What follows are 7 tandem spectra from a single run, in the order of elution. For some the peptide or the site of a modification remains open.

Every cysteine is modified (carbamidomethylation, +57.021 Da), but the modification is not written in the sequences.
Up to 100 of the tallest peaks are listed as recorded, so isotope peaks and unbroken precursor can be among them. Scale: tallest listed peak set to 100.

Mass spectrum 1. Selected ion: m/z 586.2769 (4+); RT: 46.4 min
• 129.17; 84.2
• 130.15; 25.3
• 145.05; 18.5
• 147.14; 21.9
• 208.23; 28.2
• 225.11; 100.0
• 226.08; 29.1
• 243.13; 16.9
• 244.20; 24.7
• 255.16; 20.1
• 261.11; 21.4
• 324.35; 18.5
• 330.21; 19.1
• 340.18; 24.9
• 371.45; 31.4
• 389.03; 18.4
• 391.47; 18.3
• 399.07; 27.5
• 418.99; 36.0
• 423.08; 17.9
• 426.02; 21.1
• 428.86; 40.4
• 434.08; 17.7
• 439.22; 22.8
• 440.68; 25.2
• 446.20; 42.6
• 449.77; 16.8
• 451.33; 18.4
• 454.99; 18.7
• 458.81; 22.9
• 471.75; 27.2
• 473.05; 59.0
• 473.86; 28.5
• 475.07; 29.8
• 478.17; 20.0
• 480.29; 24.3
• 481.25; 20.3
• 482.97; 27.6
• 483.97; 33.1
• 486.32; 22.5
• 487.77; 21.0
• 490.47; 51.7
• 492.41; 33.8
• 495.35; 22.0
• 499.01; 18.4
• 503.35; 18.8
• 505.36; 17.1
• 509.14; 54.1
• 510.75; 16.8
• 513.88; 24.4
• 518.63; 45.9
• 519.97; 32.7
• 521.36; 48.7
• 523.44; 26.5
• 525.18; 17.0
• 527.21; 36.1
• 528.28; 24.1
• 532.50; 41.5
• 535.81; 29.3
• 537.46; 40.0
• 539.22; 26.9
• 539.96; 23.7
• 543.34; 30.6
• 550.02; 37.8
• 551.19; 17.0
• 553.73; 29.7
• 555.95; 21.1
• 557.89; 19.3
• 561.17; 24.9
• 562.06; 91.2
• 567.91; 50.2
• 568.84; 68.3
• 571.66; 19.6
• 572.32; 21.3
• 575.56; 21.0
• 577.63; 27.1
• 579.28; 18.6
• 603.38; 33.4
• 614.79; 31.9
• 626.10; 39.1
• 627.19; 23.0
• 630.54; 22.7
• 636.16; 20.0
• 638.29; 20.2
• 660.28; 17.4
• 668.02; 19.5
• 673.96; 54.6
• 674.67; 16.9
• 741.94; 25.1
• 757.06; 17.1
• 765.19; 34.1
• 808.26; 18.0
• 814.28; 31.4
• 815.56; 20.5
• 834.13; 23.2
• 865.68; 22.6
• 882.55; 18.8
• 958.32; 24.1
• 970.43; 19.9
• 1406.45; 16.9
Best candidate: SHGS[+79.9663]PIHNNQLSRGSATEGANK
Confidence in the match: possible, 50%
Other candidates: SHGSPIHNNQLS[+79.9663]RGSATEGANK (unlikely, 20%); SHGSPIHNNQLSRGS[+79.9663]ATEGANK (unlikely, 15%); SHGSPIHNNQLSRGSAT[+79.9663]EGANK (unlikely, 15%)
The doubt is over which residue is modified.
From protein: Protein SKG6 (SKG6, P32900)
Peak assignments (best match): {"129.17": "y1-H2O", "147.14": "y1", "225.11": "b2 or b4 2+", "243.13": "y2-H2O", "244.20": "y2-NH3", "261.11": "y2", "330.21": "b6 2+", "539.22": "y11 2+", "562.06": "parent-H3PO4 4+", "575.56": "b16 3+", "660.28": "y13 2+", "668.02": "b12-H2O 2+"}

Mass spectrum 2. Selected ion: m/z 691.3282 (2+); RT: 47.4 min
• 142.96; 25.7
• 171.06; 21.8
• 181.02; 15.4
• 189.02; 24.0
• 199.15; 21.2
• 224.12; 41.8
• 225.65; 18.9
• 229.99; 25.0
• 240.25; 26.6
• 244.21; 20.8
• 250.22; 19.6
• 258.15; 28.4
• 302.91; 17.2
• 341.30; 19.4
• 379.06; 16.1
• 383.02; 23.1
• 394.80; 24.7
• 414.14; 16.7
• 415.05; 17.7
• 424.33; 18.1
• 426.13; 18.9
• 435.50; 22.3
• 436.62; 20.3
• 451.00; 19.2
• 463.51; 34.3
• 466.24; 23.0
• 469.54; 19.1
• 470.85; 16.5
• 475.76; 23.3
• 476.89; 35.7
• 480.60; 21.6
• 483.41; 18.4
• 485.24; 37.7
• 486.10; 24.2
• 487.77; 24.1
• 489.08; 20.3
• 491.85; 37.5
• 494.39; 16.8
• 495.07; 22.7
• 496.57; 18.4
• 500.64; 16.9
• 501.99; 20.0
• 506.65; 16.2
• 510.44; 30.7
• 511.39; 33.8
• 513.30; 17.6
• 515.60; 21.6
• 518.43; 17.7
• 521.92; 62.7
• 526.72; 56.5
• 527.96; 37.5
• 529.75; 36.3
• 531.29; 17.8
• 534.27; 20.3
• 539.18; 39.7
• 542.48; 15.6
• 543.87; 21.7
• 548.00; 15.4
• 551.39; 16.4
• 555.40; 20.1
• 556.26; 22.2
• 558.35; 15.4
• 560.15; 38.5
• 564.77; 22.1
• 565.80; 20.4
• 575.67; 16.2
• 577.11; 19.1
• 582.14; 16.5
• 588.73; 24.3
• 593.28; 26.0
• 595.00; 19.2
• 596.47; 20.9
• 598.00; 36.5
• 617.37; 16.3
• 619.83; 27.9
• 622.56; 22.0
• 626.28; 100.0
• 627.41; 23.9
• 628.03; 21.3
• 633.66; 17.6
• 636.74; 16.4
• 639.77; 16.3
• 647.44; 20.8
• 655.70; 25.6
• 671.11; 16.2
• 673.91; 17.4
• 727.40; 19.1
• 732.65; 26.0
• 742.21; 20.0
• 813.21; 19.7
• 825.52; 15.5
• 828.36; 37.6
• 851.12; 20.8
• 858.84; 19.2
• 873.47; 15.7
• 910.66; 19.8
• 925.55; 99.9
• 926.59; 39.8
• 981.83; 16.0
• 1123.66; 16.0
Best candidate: TSST[+79.9663]PTTPERPK
Confidence in the match: possible, 45%
Other candidates: TSS[+79.9663]TPTTPERPK (possible, 40%); TS[+79.9663]STPTTPERPK (unlikely, 5%); T[+79.9663]SSTPTTPERPK (unlikely, 5%)
The doubt is over which residue is modified.
From protein: Rho-GTPase-activating protein RGD3 (RGD3, P38870)
Peak assignments (best match): {"171.06": "b2-H2O", "189.02": "b2", "244.21": "y2", "258.15": "b3-H2O", "463.51": "y8 2+", "626.28": "y5", "627.41": "y5 13C", "727.40": "y6", "828.36": "y7", "925.55": "y8", "926.59": "y8 13C"}

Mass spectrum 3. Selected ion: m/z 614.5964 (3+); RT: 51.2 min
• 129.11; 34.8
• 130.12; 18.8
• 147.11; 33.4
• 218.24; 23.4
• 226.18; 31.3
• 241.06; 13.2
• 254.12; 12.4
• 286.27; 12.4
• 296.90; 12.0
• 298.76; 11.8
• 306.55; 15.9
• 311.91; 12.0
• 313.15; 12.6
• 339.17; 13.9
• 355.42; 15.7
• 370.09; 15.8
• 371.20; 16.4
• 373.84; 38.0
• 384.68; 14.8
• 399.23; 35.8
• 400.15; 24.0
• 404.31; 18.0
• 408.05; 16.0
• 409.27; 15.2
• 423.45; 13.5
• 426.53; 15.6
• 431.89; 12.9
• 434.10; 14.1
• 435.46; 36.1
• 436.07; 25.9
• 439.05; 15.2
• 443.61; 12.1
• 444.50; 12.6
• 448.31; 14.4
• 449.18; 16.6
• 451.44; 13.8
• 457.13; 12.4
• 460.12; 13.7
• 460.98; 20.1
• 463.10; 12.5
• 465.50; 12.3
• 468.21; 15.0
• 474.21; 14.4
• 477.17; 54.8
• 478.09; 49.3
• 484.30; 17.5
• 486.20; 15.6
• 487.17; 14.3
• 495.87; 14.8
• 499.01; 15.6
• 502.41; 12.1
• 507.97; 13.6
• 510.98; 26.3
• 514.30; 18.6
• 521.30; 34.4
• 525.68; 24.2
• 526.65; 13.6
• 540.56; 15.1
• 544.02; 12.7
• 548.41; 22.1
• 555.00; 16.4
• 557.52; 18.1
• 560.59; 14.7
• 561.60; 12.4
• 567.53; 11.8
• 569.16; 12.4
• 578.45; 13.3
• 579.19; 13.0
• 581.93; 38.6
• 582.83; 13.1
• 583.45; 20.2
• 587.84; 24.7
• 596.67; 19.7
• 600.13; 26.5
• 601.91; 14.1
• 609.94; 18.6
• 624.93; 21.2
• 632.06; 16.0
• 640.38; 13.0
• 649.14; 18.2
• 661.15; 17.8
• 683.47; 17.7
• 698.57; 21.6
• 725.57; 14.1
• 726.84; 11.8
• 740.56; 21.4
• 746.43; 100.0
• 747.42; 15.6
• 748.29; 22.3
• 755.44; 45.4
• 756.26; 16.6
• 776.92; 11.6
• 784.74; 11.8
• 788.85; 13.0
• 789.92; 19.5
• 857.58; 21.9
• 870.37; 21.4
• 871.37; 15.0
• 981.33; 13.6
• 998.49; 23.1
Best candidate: RELDS[+79.9663]GDDQPQSSEAK
Confidence in the match: confident, 99%
Calculated monoisotopic mass: 1840.7476 Da; Mass error: +10.7 ppm; Explained intensity: 28%; From protein: Pre-mRNA-splicing helicase BRR2 (BRR2, P32639)
Peak assignments: {"129.11": "a1 or y1-H2O", "147.11": "y1", "218.24": "y2", "286.27": "b2", "373.84": "y7 2+", "399.23": "b3", "514.30": "b4", "521.30": "y5", "581.93": "parent-H3PO4 3+", "640.38": "b6-H3PO4", "746.43": "y7", "747.42": "y7 13C", "748.29": "b13 2+", "755.44": "b7-H3PO4", "756.26": "b7-H3PO4 13C", "870.37": "b8-H3PO4", "871.37": "b8-H3PO4 13C", "998.49": "b9-H3PO4"}

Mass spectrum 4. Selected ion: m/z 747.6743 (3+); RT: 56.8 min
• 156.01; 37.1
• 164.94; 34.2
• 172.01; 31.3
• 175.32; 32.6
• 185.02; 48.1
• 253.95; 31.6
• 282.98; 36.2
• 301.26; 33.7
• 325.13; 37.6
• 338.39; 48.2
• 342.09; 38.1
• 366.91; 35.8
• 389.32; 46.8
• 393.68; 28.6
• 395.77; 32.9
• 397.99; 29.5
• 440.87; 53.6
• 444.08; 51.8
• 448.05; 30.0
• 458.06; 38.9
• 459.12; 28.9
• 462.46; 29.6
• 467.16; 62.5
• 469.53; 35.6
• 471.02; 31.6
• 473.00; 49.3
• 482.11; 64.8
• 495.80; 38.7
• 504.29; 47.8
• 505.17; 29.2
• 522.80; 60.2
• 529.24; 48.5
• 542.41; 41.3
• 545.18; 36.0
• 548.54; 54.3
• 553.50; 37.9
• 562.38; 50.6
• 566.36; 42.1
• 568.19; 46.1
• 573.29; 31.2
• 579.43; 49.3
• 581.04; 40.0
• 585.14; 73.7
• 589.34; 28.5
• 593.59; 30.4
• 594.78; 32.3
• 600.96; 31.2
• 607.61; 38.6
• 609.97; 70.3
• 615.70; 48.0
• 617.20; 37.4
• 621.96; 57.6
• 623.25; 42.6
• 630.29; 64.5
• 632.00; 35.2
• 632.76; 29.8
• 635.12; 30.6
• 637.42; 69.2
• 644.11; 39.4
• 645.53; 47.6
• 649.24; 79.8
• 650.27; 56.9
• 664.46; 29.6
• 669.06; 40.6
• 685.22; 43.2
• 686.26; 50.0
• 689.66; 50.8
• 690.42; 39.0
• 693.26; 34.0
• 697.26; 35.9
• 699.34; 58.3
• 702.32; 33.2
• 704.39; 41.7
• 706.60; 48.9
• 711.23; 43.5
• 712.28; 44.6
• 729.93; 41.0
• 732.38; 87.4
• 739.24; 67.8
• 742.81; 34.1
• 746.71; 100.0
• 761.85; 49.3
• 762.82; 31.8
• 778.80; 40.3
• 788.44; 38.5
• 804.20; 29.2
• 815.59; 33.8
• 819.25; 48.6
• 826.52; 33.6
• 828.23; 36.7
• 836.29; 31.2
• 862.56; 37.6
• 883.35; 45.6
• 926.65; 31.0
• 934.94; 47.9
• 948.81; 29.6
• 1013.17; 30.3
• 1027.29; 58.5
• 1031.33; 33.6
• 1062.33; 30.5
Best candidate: RPTSPSISGS[+79.9663]GSGGNSPSSSAGAR
Confidence in the match: unlikely, 35%
Other candidates: RPTS[+79.9663]PSISGSGSGGNSPSSSAGAR (unlikely, 20%); RPTSPSISGSGSGGNS[+79.9663]PSSSAGAR (unlikely, 15%); RPTSPSIS[+79.9663]GSGSGGNSPSSSAGAR (unlikely, 10%)
The doubt is over which residue is modified.
Peak assignments (best match): {"175.32": "y1", "732.38": "y8", "819.25": "y9", "826.52": "b8"}

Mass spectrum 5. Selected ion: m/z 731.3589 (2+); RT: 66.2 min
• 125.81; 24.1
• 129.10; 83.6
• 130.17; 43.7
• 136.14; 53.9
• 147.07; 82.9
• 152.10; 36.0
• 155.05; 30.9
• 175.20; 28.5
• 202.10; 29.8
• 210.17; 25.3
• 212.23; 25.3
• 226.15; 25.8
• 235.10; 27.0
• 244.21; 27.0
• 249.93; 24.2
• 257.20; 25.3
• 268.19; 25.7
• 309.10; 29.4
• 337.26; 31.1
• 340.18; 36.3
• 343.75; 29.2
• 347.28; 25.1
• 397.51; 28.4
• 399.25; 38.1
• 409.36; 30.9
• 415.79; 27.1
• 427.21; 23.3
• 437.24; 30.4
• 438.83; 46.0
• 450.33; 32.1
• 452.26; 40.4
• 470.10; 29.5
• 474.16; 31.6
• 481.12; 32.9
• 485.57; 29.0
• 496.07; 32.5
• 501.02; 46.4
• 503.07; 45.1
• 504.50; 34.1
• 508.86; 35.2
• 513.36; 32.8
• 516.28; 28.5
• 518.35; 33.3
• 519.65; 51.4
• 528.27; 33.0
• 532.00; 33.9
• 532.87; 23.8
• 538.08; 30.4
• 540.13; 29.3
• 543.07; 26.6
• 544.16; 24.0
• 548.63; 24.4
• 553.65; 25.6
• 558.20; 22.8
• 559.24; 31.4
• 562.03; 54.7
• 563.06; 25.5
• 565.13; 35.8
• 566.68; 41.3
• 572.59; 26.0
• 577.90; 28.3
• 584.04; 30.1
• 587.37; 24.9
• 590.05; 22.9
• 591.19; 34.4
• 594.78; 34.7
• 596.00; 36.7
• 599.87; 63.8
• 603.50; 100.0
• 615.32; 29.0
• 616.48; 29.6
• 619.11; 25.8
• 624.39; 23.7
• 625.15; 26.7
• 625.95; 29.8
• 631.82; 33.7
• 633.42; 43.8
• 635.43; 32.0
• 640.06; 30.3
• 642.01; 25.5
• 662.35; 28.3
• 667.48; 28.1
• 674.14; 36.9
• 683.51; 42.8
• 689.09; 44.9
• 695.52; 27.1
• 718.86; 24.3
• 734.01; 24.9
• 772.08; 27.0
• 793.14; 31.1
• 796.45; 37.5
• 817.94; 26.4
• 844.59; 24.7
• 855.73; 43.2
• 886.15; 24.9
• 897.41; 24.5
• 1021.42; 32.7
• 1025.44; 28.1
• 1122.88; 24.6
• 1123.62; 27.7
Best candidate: TGT[+79.9663]PQTFSSSIKK
Confidence in the match: probable, 85%
Other candidates: T[+79.9663]GTPQTFSSSIKK (unlikely, 5%)
The doubt is over which residue is modified.
Calculated monoisotopic mass: 1460.6912 Da; Mass error: +8.2 ppm; Explained intensity: 14%; From protein: SAGA complex subunit SGF73 (SGF73, P53165)
Peak assignments (best match): {"129.10": "y1-H2O", "147.07": "y1", "257.20": "y2-H2O", "340.18": "b3", "437.24": "b4", "513.36": "y9 2+", "562.03": "y10 2+", "565.13": "b5", "796.45": "y7", "897.41": "y8", "1025.44": "y9"}

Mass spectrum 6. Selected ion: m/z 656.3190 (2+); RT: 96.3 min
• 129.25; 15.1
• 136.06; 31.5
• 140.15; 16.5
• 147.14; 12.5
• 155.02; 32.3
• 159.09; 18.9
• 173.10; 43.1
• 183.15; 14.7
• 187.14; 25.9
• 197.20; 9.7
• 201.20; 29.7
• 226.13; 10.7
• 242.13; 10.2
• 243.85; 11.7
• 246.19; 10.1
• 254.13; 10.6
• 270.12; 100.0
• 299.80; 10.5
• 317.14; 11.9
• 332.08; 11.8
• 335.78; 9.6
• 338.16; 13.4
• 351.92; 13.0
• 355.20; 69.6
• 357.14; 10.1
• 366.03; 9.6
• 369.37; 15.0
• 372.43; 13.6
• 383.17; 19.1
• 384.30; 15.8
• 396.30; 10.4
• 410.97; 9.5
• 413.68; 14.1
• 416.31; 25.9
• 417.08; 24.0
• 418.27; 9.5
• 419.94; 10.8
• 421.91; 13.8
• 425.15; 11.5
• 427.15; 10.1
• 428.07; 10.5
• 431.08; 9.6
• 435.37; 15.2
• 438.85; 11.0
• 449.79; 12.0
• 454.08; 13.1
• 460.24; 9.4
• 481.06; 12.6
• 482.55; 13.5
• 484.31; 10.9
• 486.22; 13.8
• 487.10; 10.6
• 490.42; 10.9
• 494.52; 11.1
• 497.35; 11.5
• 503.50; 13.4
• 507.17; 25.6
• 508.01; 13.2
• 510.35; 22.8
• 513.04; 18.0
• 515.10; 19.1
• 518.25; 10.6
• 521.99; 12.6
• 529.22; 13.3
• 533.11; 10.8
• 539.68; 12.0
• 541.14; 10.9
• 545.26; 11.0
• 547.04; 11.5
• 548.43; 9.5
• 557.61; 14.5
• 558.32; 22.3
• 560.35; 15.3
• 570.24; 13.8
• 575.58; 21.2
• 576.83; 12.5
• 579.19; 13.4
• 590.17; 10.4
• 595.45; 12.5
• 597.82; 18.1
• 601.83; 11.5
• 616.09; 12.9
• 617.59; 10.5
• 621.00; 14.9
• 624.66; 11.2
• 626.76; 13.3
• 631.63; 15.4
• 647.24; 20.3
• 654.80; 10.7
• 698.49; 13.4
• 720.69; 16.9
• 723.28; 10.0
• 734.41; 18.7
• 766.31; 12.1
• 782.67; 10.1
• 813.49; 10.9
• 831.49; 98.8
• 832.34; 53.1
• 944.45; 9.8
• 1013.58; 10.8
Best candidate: SLS[+79.9663]LPSSGADAVK
Confidence in the match: probable, 90%
Other candidates: S[+79.9663]LSLPSSGADAVK (unlikely, 10%)
The doubt is over which residue is modified.
Calculated monoisotopic mass: 1310.6119 Da; Mass error: +8.8 ppm; Explained intensity: 28%; From protein: Uncharacterized protein YBR225W (YBR225W, P38321)
Peak assignments (best match): {"147.14": "y1", "173.10": "a2", "183.15": "b2-H2O", "201.20": "b2", "246.19": "y2", "270.12": "b3-H3PO4", "317.14": "y3", "383.17": "b4-H3PO4", "481.06": "b4", "503.50": "y5", "560.35": "y6 or b5-H2O", "734.41": "y8", "831.49": "y9", "832.34": "y9 13C", "944.45": "y10", "1013.58": "y11-H3PO4"}

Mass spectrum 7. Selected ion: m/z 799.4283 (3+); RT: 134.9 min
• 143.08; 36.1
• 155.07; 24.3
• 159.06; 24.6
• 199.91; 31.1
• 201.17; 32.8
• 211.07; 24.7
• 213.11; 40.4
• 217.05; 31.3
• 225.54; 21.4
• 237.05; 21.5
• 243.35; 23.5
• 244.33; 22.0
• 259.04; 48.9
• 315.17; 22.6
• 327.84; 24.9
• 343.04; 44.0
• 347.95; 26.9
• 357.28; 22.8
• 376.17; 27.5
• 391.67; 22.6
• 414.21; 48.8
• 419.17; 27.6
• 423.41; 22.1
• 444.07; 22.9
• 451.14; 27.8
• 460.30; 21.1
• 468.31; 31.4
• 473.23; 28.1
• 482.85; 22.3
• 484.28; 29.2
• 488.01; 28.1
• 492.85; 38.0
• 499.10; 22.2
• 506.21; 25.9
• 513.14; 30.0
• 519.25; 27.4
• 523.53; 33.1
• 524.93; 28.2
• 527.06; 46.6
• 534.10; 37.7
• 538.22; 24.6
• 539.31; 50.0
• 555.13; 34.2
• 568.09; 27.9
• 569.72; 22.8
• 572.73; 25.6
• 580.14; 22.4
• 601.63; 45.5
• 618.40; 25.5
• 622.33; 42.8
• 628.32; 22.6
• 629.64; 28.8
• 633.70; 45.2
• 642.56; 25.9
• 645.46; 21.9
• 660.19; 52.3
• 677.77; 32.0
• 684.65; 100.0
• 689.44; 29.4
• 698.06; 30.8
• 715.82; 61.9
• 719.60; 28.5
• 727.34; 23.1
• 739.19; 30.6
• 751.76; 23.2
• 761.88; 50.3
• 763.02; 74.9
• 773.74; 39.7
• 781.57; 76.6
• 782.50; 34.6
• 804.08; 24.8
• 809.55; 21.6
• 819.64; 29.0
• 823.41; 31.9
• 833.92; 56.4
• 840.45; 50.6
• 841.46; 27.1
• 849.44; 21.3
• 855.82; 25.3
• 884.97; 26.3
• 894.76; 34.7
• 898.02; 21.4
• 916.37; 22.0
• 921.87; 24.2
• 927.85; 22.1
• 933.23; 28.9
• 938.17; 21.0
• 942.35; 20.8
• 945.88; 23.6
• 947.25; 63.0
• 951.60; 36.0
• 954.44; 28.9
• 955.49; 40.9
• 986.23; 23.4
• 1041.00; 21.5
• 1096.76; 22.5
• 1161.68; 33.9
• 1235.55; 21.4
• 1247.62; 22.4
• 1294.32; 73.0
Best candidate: KPSTS[+79.9663]LEEEGPPIGLPSIPVLR
Confidence in the match: possible, 55%
Other candidates: KPS[+79.9663]TSLEEEGPPIGLPSIPVLR (unlikely, 25%); KPST[+79.9663]SLEEEGPPIGLPSIPVLR (unlikely, 15%)
The doubt is over which residue is modified.
From protein: Bud site selection protein 8 (BUD8, P41698)
Peak assignments (best match): {"347.95": "b6 2+", "414.21": "b4", "484.28": "y4", "569.72": "b10 2+ or b11-H3PO4 2+", "618.40": "b11 2+", "684.65": "y6", "751.76": "b14 2+", "781.57": "y7", "782.50": "y7 13C", "823.41": "b7", "894.76": "y8", "951.60": "y9", "1161.68": "y11", "1235.55": "b11"}

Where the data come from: Source species: Saccharomyces cerevisiae. The study examines how the TORC1 regulators Ait1, Gcn2 and SEAC/GATOR tune TORC1 signalling in budding yeast as cells shift from glutamine to proline medium and then to complete nitrogen starvation. Phosphoproteomics, with total protein measured from the enrichment flow-through, is compared across mutant strains and nitrogen conditions. For digestion, trypsin was used. The instrument in this experiment was Orbitrap Fusion Lumos. MS2 resolution: low (0.5 m/z tolerance).